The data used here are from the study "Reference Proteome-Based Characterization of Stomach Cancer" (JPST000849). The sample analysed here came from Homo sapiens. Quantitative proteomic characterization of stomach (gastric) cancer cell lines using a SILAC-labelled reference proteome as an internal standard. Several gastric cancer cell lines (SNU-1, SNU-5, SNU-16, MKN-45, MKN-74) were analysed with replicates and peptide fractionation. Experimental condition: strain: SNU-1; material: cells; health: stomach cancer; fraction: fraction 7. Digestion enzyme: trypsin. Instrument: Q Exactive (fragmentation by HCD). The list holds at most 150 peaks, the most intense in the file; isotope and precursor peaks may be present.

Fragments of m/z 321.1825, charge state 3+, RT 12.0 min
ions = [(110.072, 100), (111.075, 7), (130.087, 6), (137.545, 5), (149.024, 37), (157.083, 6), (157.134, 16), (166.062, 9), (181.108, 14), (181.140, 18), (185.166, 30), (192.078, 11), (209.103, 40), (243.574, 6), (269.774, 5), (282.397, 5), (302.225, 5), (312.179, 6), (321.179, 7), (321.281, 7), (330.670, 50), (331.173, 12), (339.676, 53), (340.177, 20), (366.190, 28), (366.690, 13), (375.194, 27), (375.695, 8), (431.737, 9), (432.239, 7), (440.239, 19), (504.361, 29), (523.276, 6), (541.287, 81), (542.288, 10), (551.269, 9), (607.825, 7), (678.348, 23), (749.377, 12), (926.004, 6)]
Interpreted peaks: 181.14 -> y1 +R[Label:13C(6)]; 312.18 -> y2 +M; 440.24 -> y3 +Q; 541.29 -> y4 +T; 678.35 -> y5 +H; 339.68 -> y5^2+; 749.38 -> y6 +A; 375.19 -> y6^2+; 431.74 -> y7^2+ +I; 523.28 -> y4-18; 330.67 -> y5-18^2+; 366.19 -> y6-18^2+; 185.17 -> a2; 181.11 -> AH-28 internal; 209.10 -> AH internal; 110.07 -> Imm-H; 111.08 -> Imm-H 13C; 331.17 -> y5-18^2+ 13C; 340.18 -> y5^2+ 13C; 366.69 -> y6-18^2+ 13C; 375.70 -> y6^2+ 13C; 432.24 -> y7^2+ 13C; 542.29 -> y4 13C
Top candidate: VIAHTQMR[Label:13C(6)], confident, 99%
Mods: a heavy SILAC label on R8
Molecular formula: C34[13C]6H70N14O11S
Matched intensity: 77%
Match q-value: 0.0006
Source protein: Large ribosomal subunit protein uL3 (RPL3, P39023)
Location: 162-169
Stretches of unproven order: none